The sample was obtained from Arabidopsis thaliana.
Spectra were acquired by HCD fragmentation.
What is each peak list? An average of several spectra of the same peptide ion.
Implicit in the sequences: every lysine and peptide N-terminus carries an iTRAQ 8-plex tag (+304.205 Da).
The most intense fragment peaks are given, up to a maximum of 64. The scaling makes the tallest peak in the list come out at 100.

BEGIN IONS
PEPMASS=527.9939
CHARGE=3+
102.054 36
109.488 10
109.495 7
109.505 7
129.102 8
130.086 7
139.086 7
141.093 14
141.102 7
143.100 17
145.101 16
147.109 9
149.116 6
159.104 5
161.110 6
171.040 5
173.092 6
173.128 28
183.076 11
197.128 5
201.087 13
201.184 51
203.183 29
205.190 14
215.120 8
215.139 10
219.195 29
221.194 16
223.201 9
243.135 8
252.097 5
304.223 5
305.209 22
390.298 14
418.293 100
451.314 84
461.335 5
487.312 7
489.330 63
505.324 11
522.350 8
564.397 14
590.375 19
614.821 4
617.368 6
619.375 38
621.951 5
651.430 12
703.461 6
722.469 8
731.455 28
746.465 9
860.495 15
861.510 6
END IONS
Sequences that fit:
1. IAEIEASLK 99%
Mods: only the fixed ones
Formula: C57[13C]14H124N16[15N]2O21
Monoisotopic mass: 1580.9599 Da
Bonds covered: 7 of 8
Assignments: 451.314 [y(1)], 564.397 [y(2)], 651.430 [y(3)], 722.469 [y(4)], 418.293 [b(1)], 489.330 [b(2)], 731.455 [b(4)], 860.495 [b(5)], 390.298 [a(1)], 461.335 [a(2)], 590.375 [a(3)], 703.461 [a(4)], 173.092 [int AE-CO], 183.076 [int AE-H2O], 201.087 [int AE], 215.139 [int EI-CO], 243.135 [int EI], 102.054 [Imm-E], 305.209 [cleaved tag], 861.510 [b(5) 13C]